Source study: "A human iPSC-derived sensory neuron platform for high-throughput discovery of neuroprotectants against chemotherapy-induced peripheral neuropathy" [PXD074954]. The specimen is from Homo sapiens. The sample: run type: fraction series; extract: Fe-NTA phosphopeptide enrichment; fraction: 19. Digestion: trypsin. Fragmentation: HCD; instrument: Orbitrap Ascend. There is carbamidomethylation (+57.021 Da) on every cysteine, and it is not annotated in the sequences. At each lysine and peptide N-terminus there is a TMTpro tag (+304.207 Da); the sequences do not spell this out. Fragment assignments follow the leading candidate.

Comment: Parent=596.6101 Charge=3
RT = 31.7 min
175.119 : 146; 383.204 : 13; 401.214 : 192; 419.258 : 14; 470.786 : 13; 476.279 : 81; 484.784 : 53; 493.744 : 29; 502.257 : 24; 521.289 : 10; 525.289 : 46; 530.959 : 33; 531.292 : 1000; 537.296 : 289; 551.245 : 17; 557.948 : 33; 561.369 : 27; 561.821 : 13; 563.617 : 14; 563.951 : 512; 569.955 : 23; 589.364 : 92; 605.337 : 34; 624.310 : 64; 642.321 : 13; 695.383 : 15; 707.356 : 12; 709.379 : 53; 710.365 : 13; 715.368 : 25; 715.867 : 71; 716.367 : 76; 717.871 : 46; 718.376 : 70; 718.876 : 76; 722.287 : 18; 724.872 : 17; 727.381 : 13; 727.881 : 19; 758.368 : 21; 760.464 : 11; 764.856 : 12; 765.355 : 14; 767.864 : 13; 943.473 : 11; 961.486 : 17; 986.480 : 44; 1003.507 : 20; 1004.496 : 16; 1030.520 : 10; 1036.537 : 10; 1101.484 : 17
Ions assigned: 563.951 -> p-H3PO4+++, 401.214 -> y3+, 175.119 -> y1+, 589.364 -> b3+, 476.279 -> b2+, 624.310 -> y6-H3PO4+, 484.784 -> b7-H3PO4++, 561.369 -> a3+, 758.368 -> b12-H3PO4++, 722.287 -> y6+, 551.245 -> y10-H3PO4++, 1101.484 -> y10-H3PO4+, 419.258 -> b1+, 383.204 -> y3-H2O+, 561.821 -> b9-H3PO4++
Proposed sequence: NGLPGS[Phospho]RPGS[Phospho]PER (confidence 99%)
Modifications: phosphorylation on S6 and phosphorylation on S10 | Molecular formula: C62[13C]7H117N21[15N]2O28P2 | Calculated mass: 1786.8089 Da | Matched intensity: 36% | Bond coverage: 6 of 12 | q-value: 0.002 | Protein match: Histone acetyltransferase KAT5 (KAT5, Q92993) | Residues: 81-93 | Taxon: Homo sapiens